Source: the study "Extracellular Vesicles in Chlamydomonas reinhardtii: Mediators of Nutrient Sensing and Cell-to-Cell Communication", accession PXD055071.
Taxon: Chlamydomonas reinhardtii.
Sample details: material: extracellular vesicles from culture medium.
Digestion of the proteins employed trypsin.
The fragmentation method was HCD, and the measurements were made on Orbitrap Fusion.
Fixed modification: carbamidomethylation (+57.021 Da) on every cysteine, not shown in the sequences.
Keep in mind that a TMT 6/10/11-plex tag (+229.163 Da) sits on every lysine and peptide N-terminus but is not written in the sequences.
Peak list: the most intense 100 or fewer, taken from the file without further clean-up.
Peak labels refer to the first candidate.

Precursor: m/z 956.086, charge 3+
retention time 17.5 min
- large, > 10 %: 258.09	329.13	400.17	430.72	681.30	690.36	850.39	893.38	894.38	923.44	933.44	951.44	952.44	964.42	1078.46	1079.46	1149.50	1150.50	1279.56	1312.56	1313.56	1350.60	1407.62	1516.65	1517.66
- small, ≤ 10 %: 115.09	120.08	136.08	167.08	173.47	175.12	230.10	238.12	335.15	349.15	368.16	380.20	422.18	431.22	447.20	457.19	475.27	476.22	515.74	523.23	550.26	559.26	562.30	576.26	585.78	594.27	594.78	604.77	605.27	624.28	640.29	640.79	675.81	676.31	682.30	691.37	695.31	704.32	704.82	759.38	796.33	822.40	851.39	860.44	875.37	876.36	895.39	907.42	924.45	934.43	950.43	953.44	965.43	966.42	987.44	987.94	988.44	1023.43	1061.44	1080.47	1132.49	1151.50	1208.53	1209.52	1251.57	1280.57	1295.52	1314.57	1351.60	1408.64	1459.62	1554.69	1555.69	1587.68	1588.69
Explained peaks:
175.12: y1 +R
335.15: y2 +C
422.18: y3 +S
523.23: y4 +T
594.27: y5 +A
681.30: y6 +S
796.33: y7 +D
893.38: y8 +P
447.20: y8²⁺
964.42: y9 +A
1078.46: y10 +N
1149.50: y11 +A
1312.56: y12 +Y
1459.62: y13 +F
1516.65: y14 +G
1587.68: y15 +A
475.27: b3 +TGS
562.30: b4 +S
690.36: b5 +Q
850.39: b6 +C
951.44: b7 +T
1208.53: b9 +PC
1279.56: b10 +A
1350.60: b11 +A
1407.62: b12 +G
1554.69: b13 +F
576.26: y5-H2O
875.37: y8-H2O
876.36: y8-NH3
1061.44: y10-NH3
1295.52: y12-NH3
933.44: b7-H2O
822.40: a6
923.44: a7
1251.57: a10
230.10: int PC-CO
258.09: int PC
329.13: int PCA
349.15: int YAN
368.16: int GFY
400.17: int PCAA
457.19: int PCAAG
120.08: immonium F
136.08: immonium Y
682.30: y6+i
691.37: b5+i
851.39: b6+i
894.38: y8+i
895.39: y8+2i
924.45: a7+i
934.43: b7-H2O+i
952.44: b7+i
953.44: b7+2i
965.43: y9+i
1079.46: y10+i
1080.47: y10+2i
1150.50: y11+i
1151.50: y11+2i
1209.52: b9+i
1280.57: b10+i
1313.56: y12+i
1351.60: b11+i
1517.66: y14+i
1555.69: b13+i
1588.69: y15+i
Likeliest peptide: TGSSQCTPCAAGFYANAPDSATSCR, very strong
Molecular formula: C113[13C]4H181N34[15N]O43S3 | Calculated monoisotopic mass: 2865.2319 Da | Share of listed intensity explained: 83% | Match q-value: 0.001 | Measured neutral mass: 2865.236 Da